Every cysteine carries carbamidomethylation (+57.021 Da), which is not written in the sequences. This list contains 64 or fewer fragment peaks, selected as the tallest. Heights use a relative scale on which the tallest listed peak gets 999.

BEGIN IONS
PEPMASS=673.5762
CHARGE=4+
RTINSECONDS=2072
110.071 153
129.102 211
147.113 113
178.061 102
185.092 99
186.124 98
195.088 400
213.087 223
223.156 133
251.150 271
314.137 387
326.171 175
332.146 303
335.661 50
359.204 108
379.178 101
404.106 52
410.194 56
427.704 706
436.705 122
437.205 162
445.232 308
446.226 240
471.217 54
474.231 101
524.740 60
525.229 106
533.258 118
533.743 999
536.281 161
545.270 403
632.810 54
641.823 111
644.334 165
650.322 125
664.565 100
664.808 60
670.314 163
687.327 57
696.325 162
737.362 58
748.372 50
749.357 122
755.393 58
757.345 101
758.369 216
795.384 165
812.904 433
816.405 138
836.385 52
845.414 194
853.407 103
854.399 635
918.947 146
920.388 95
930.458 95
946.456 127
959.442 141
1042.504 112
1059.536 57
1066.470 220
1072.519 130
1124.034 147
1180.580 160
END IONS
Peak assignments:
y10 2+ 533.74
y8 2+ 427.70
y8 854.40
b15 2+ 812.90
b2 195.09
b3-H2O 314.14
b4 445.23
b3 332.15
internal-HL 251.15
y4 446.23
internal-DP 213.09
y10 1066.47
y1-H2O 129.10
internal-PLD 326.17
y6 670.31
y13 2+ 696.33
b8 2+ isotope 437.21
immonium H 110.07
b17 2+ 918.95
internal-HL-CO 223.16
b12 2+ 650.32
b8 2+ 436.71
y21 3+ 749.36
y5 533.26
y1 147.11
b10 1042.50
y10-NH3 2+ 525.23
y16 2+ 853.41
y7 2+ 379.18
y7 757.35
internal-PS 185.09
internal-GK 186.12
y10-H2O 2+ 524.74
b14 2+ 755.39
y13-H2O 2+ 687.33
y8-H2O 836.39
y6 2+ 335.66
Candidates, best first:
#1 GHHLPSENLGKEPLDPDPSHSPSDK with an M+1 precursor - 90%
Calculated mass: 2689.2732 Da | Share of listed intensity explained: 71% | From protein: Torsin-1A-interacting protein 2 (TOR1AIP2, Q8NFQ8) | Organism: Homo sapiens | Measured neutral mass: 2690.276 Da (M+1 peak)

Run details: Organism(s): Homo sapiens. Peptides were produced with trypsin as the protease. The experiment used HCD for fragmentation.